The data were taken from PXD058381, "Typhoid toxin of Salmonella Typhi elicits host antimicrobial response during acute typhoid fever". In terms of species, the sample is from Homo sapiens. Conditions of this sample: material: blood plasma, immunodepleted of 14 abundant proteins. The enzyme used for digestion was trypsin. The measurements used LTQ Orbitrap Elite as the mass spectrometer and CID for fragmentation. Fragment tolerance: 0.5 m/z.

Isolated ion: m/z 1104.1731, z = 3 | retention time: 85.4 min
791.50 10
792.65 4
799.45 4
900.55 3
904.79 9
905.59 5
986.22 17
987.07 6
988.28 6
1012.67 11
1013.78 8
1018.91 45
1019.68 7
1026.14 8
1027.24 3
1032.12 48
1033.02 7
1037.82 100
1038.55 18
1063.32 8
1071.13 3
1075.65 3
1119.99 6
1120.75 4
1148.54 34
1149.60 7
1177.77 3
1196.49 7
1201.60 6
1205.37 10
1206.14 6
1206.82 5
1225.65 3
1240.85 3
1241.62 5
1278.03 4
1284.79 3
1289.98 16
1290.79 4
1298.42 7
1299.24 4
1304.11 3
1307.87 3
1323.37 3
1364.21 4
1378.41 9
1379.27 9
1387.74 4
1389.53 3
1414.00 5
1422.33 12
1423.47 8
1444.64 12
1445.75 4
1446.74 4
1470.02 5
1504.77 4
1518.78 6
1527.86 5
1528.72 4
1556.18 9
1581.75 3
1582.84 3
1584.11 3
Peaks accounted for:
y8	1063.32
y11	1387.74
y12	1444.64
y13	1581.75
y13^2	791.50
y15^2	904.79
y16^2	986.22
y18^2	1071.13
y20^2	1148.54
y21^2	1205.37
y24^2	1364.21
b29^2	1582.84
y12 M+1	1445.75
Rank 1: (fo)-SLGPNSC(cam)SANGPGLYLIHGPNLYC(cam)YSDVEK
Reliability: fair
Runners-up: SLGPNSC(cam)S(fo)ANGPGLYLIHGPNLYC(cam)YSDVEK [speculative]
These differ only in where the modification sits.
Neutral mass: 3309.497 Da